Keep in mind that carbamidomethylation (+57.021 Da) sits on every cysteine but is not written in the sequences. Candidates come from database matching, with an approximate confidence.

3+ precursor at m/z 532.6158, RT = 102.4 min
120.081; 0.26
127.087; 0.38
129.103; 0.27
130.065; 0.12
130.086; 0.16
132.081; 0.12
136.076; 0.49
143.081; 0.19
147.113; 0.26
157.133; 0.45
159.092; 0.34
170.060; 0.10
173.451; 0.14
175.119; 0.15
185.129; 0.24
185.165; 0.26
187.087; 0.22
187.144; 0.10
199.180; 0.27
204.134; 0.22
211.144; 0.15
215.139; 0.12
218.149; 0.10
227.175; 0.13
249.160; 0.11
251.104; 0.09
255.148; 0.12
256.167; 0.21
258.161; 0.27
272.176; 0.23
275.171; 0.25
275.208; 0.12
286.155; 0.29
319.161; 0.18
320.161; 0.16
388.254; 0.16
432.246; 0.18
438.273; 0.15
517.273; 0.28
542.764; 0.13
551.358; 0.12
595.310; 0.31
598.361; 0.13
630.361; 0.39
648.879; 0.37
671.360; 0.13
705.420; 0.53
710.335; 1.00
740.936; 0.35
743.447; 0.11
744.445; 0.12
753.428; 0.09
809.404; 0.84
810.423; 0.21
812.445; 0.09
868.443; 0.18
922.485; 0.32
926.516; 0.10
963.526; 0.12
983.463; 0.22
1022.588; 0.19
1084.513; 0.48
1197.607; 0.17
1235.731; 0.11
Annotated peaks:
* 147.113 = y1
* 275.208 = y2
* 438.273 = y3
* 551.358 = y4
* 753.428 = y6
* 868.443 = y7
* 983.463 = y8
* 1084.513 = y9
* 542.764 = y9²⁺
* 1197.607 = y10
* 286.155 = b2
* 129.103 = y1-H2O
* 130.086 = y1-NH3
* 258.161 = a2
* 136.076 = immonium Y
* 159.092 = immonium W
Top hit: VWILTDDSDIYKK
Reliability: very strong, 98%
Could also be: none
Chemical formula: C74H114N16O23
Theoretical neutral mass: 1594.8243 Da
Residues whose order the peaks leave open: V1-W2, S8-D9
Likely also present: AALVDYLDGK [z=2] - b2 143.081, y2 204.134, b3 256.167, y3 319.161, y4 432.246, y5 595.310, y6 710.335, y7 809.404, y8 922.485

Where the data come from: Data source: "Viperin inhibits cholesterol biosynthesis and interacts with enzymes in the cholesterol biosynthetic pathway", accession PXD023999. Origin (species): Homo sapiens. Recorded for this sample: strain: HEK293T; material: cells; genotype: 3x-FLAG-viperin overexpression; treatment: anti-FLAG pull-down; extract: anti-FLAG immunoprecipitation. The proteins had been digested by trypsin. Fragment spectra were generated by HCD and measured on Orbitrap Fusion.